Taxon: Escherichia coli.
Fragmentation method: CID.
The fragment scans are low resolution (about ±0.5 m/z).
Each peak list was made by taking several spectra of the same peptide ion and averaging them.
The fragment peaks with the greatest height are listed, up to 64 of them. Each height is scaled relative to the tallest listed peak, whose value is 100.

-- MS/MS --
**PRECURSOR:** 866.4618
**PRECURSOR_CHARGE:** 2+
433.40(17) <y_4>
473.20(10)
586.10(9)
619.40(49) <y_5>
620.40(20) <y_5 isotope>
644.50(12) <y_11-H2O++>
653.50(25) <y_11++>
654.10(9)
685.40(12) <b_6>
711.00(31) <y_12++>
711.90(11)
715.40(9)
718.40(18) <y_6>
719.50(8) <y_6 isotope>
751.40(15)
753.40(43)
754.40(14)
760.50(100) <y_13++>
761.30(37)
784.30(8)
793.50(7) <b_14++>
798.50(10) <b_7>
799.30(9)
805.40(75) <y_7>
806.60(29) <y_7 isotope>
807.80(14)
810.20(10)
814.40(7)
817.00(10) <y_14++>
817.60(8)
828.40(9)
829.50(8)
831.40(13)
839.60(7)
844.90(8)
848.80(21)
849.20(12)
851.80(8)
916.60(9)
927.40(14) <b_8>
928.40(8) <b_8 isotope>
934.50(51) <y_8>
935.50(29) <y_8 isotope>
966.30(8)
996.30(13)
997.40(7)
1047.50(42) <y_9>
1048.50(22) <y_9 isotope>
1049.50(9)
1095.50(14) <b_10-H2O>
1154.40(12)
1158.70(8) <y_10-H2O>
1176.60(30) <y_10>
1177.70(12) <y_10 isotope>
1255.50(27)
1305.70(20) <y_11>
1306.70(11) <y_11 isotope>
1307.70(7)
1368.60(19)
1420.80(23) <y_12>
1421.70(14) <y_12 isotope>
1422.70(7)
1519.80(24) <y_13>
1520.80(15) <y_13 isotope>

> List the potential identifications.
VIVDEELESVWTGKK
Estimated probability: 0.99

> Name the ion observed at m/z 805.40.
m/z 805.40 is assigned as y_7, that is, the last 7 residues (SVWTGKK), charge 1+.